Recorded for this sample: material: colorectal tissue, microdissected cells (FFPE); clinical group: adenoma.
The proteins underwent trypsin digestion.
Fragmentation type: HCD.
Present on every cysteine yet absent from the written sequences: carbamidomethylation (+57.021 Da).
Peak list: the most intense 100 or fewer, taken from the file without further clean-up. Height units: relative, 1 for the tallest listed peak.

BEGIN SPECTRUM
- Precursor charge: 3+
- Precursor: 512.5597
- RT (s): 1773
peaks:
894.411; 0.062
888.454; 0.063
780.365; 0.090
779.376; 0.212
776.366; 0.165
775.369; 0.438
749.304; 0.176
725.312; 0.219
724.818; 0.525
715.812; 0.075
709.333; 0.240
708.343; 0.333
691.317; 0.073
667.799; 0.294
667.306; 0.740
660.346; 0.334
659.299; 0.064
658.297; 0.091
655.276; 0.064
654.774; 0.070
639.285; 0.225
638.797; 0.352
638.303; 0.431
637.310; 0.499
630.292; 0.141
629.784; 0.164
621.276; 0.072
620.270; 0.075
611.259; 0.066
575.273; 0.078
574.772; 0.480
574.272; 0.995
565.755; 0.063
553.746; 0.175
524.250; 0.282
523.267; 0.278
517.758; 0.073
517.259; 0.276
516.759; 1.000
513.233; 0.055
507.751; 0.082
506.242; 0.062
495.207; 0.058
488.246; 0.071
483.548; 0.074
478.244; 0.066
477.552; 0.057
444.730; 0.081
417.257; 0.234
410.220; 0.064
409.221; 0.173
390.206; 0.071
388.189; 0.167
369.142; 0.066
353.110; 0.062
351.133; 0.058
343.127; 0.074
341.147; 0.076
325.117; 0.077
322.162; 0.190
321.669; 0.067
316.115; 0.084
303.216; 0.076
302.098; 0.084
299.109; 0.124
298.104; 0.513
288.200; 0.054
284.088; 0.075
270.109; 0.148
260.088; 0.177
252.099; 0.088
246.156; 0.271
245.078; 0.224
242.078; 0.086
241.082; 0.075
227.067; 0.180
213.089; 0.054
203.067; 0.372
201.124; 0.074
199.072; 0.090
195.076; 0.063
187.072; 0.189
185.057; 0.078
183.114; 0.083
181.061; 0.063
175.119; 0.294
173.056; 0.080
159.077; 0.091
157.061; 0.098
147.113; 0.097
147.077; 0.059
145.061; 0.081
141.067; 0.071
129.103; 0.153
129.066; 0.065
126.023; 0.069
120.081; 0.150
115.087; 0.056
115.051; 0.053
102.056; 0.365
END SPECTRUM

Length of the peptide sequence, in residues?
14 amino acid residues.

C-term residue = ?
The residue is lysine (K).

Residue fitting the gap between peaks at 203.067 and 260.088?
gap=57.021; residue=glycine (G); residue mass=57.021

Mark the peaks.
* 147.113 = y1
* 303.216 = y2
* 417.257 = y3
* 660.346 = y5
* 775.369 = y6
* 388.189 = y6 2+
* 888.454 = y7
* 444.730 = y7 2+
* 488.246 = y8 2+
* 516.759 = y9 2+
* 574.272 = y10 2+
* 667.306 = y12 2+
* 724.818 = y13 2+
* 483.548 = y13 3+
* 203.067 = b2
* 260.088 = b3
* 129.103 = y1-H2O
* 321.669 = y5-H2O 2+
* 322.162 = y5-NH3 2+
* 507.751 = y9-H2O 2+
* 565.755 = y10-NH3 2+
* 629.784 = y11-H2O 2+
* 658.297 = y12-H2O 2+
* 715.812 = y13-H2O 2+
* 185.057 = b2-H2O
* 242.078 = b3-H2O
* 145.061 = GS internal
* 159.077 = GE-CO internal
* 173.056 = DG internal
* 183.114 = SL-H2O internal
* 187.072 = GE internal
* 201.124 = SL internal
* 227.067 = ED-H2O internal
* 245.078 = ED internal
* 284.088 = DGE-H2O internal
* 302.098 = DGE internal
* 102.056 = imm. E
* 517.259 = y9 2+ 13C
* 517.758 = y9 2+ 13C2
* 574.772 = y10 2+ 13C
* 575.273 = y10 2+ 13C2
* 776.366 = y6 13C

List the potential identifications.
SDGEDGSLDQDNRK
Estimated confidence: 0.99